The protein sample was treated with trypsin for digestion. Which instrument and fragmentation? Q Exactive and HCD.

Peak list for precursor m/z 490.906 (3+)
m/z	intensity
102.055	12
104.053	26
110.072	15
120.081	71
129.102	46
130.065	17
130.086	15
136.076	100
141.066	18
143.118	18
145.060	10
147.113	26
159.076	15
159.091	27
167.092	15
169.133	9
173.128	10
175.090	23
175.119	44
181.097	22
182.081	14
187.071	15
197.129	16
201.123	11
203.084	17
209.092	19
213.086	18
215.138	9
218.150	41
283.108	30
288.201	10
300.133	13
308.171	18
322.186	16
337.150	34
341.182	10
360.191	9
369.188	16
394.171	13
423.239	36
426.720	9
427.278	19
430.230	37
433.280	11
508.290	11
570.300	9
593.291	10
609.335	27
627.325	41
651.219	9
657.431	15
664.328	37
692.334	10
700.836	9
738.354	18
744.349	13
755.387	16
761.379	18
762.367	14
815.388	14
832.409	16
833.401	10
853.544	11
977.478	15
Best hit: ADIH(+57.02)PTWYPDAK (55%); or (+57.02)-ADIHPTWYPDAK (15%)
Precursor neutral mass: 1469.696 Da
Peak annotations (first sequence): 110.072: Imm-H | 129.102: y1-18 | 130.086: y1-17 | 136.076: Imm-Y | 147.113: y1 | 159.076: a2 | 159.091: Imm-W | 167.092: y3(2+) | 187.071: b2 | 201.123: y2-17 | 218.150: y2 | 430.230: y4 | 593.291: y5 | 692.334: b6 | 977.478: y8